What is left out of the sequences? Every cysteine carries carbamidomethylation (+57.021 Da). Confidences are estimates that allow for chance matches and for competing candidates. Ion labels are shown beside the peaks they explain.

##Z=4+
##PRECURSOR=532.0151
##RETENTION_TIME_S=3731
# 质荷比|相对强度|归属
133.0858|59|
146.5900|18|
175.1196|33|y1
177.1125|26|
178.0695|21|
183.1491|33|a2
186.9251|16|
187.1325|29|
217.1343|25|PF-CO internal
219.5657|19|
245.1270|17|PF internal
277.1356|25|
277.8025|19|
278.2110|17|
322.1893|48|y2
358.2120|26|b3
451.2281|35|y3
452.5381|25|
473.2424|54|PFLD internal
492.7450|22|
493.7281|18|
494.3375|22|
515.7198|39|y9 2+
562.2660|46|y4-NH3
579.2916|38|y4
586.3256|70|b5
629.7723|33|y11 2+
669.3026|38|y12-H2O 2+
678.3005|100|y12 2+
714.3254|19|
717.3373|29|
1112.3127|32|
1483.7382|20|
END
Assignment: LPFLDIAPLDIGGADQEFR + a calcium ion in place of two protons (+37.947 Da) (site open)
Confidence in the match: fairly high, 90%
Species: Mus musculus | Neutral mass: 2124.031 Da

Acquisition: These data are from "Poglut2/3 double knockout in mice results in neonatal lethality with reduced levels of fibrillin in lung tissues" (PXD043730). The sample was prepared from Mus musculus. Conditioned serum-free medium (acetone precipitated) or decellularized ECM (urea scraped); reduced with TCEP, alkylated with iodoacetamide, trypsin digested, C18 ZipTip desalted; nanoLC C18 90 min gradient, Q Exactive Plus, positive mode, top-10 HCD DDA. The proteins had been digested by trypsin. Fragmented using HCD.